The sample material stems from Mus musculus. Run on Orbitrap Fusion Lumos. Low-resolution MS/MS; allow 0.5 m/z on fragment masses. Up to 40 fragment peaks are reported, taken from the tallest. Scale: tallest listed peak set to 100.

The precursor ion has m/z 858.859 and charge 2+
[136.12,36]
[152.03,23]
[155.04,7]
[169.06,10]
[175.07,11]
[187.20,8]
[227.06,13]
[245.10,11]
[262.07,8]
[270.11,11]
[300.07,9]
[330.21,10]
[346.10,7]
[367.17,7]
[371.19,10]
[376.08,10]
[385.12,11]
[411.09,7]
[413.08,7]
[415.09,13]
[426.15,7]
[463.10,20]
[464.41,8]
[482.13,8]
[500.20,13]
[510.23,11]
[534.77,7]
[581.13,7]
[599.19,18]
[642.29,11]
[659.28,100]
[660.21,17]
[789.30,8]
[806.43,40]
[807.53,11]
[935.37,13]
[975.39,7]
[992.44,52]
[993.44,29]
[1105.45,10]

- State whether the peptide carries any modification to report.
  Yes. Reportable: phosphorylation on S5.

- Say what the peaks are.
  659.28 -> y6, 992.44 -> y9, 806.43 -> y7, 993.44 -> y9 isotope, 463.10 -> y4, 660.21 -> y6 isotope, 935.37 -> y8, 642.29 -> y6-17, 175.07 -> y1, 245.10 -> y2-17, 807.53 -> y7 isotope, 1105.45 -> y10, 376.08 -> y3, 330.21 -> b3, 789.30 -> y7-17, 262.07 -> y2, 187.20 -> a2, 975.39 -> y9-17

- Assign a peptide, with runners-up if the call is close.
  VDDDS[+79.9663]LGEFPVSNSR
Conf.: very high

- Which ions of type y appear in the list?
  y1, y2, y3, y4, y6, y7, y8, y9 and y10.